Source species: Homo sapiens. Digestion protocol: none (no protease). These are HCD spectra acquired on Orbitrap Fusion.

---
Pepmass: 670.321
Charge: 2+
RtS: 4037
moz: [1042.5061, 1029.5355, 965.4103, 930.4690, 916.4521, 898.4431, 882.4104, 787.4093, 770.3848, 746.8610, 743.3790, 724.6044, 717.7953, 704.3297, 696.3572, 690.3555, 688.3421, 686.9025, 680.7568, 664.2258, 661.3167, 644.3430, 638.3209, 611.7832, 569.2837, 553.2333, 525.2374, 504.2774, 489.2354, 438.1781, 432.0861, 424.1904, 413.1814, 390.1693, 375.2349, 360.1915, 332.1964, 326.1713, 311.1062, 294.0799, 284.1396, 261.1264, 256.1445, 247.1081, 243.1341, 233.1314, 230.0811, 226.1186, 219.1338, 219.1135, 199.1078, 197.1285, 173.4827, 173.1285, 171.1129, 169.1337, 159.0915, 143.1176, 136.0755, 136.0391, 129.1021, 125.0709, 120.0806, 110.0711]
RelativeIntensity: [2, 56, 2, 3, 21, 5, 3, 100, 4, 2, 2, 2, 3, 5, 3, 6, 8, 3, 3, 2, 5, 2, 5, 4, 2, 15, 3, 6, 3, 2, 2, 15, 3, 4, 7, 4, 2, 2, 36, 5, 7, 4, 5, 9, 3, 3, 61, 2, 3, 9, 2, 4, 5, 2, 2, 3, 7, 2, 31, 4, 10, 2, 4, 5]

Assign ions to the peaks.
[(219.1338, "y2 +TV"), (375.2349, "y3 +R"), (504.2774, "y4 +E"), (690.3555, "y5 +W"), (787.4093, "y6 +P"), (916.4521, "y7 +E"), (1029.5355, "y8 +L"), (311.1062, "b2 +YM[+15.9949]"), (424.1904, "b3 +L"), (553.2333, "b4 +E"), (965.4103, "b7 +PWE"), (611.7832, "b9 2+ +RT"), (770.3848, "y6-NH3"), (898.4431, "y7-H2O"), (247.1081, "b2-CH4SO"), (360.1915, "b3-CH4SO"), (489.2354, "b4-CH4SO"), (525.2374, "a4"), (638.3209, "precursor-CH4SO 2+"), (661.3167, "precursor-H2O 2+"), (233.1314, "internal M[+15.9949]L-CO"), (243.1341, "internal LE"), (256.1445, "internal PW-CO"), (261.1264, "internal M[+15.9949]L"), (284.1396, "internal PW"), (390.1693, "internal M[+15.9949]LE"), (413.1814, "internal EPW"), (569.2837, "internal PWER"), (136.0755, "imm(Y)"), (159.0915, "imm(W)")]

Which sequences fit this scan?
YM[+15.9949]LEPWERTV
ID confidence: almost certain, 99%
Alternatives: none

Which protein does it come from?
Serine palmitoyltransferase small subunit A (SPTSSA, Q969W0), residues 27 to 36.